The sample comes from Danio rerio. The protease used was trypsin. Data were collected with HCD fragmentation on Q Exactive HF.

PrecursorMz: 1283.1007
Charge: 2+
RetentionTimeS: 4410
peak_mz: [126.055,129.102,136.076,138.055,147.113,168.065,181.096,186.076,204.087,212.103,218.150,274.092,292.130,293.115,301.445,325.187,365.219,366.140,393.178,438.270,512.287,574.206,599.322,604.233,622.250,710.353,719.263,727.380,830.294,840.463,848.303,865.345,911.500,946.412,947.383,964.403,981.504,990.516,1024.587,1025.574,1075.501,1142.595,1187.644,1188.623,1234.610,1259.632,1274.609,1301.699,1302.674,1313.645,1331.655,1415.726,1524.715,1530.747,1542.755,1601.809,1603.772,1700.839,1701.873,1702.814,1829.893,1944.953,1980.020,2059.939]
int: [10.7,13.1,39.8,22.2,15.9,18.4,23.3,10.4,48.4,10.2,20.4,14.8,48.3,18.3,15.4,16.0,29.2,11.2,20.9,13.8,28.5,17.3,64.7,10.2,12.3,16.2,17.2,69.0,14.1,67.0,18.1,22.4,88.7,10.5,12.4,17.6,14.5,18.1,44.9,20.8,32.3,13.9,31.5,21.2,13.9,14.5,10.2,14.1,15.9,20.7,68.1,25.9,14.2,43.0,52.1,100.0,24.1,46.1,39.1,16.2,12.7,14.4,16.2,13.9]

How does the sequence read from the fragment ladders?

The precursor appears at m/z 1283.1007 with charge 2+; its neutral mass is 2564.187 Da.

y ions read from the C-terminal end; the starting point is water plus a proton (19.018):
y1 147.113: +128.095 = K
y2 218.150: +71.037 = A
y3 365.219: +147.069 = F
y4 512.287: +147.068 = F
y5 599.322: +87.035 = S
y6 727.380: +128.058 = Q
y7 840.463: +113.083 = L/I
y8 911.500: +71.037 = A
y9 1024.587: +113.087 = L/I
y10 1187.644: +163.057 = Y
y11 1301.699: +114.055 = N
y12 1415.726: +114.027 = N
y13 1530.747: +115.021 = D
y(n) 1829.893: +299.146 = tentatively L/I + W, order unknown
What is left from the last y ion to MH+: 735.30 = an unresolved gap

We read the b series from the N-terminus, starting from a proton (1.007):
b2 292.130: +291.123 = tentatively Q + Y, order unknown
b3 393.178: +101.048 = T
b5 622.250: +229.072 = tentatively D + N, order unknown
b7 865.345: +243.095 = tentatively D + Q, or E + N, or G + W, order unknown
b8 964.403: +99.058 = V

From b 622.250, y 1829.893 and the neutral mass: 114.06 = N
From b 865.345, y 1829.893 and the neutral mass: 129.04 = E
From b 964.403, y 1530.747 and the neutral mass: 71.05 = A

Result: {291.123}T{229.072}NEVADNNYLALQSFFAK, incomplete where a mass is shown. Leu and Ile weigh the same, so both are written L.

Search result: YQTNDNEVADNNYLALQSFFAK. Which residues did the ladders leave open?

291.123 = YQ (calculated 291.122)
229.072 = ND (calculated 229.070)
Calculated mass 2564.182 Da; observed 2564.187 Da.

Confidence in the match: near certain, 99%
Marked peaks: 1601.809 y14, 911.500 y8, 727.380 y6, 840.463 y7, 599.322 y5, 292.130 b2, 1024.587 y9, 1530.747 y13, 136.076 imm. Y, 1187.644 y10, 365.219 y3, 512.287 y4, 1415.726 y12, 865.345 b7, 393.178 b3, 218.150 y2, 848.303 b7-NH3, 964.403 b8, 719.263 b6-NH3, 710.353 y6-NH3, 147.113 y1, 1301.699 y11, 129.102 y1-H2O, 1829.893 y16, 947.383 b8-NH3, 622.250 b5, 604.233 b5-H2O